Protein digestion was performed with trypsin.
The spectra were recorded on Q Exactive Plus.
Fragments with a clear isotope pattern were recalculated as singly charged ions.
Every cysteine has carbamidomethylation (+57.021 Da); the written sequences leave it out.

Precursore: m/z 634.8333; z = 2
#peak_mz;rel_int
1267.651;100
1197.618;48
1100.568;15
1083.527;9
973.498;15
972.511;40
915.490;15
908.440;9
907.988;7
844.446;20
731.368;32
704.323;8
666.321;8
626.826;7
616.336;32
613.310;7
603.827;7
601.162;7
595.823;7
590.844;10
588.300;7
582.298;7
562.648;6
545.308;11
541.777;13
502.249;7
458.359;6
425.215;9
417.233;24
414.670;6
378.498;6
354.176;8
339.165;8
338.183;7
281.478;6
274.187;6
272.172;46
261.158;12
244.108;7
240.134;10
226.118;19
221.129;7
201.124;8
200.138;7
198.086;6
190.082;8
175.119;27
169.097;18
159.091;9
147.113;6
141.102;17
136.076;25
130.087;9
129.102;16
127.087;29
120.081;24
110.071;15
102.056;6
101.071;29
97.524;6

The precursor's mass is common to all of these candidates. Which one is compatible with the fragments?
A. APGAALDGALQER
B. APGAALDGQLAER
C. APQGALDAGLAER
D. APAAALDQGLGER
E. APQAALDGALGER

The answer is C, APQGALDAGLAER.

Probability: 0.99
Fragment matches:
1197.618 y12
972.511 y10
616.336 y6
731.368 y7
101.071 immonium Q
175.119 y1
844.446 y8
169.097 b2
141.102 a2
915.490 y9
1100.568 y11
541.777 y11-H2O 2+
545.308 y5
1083.527 y11-NH3
425.215 b5
354.176 b4
102.056 immonium E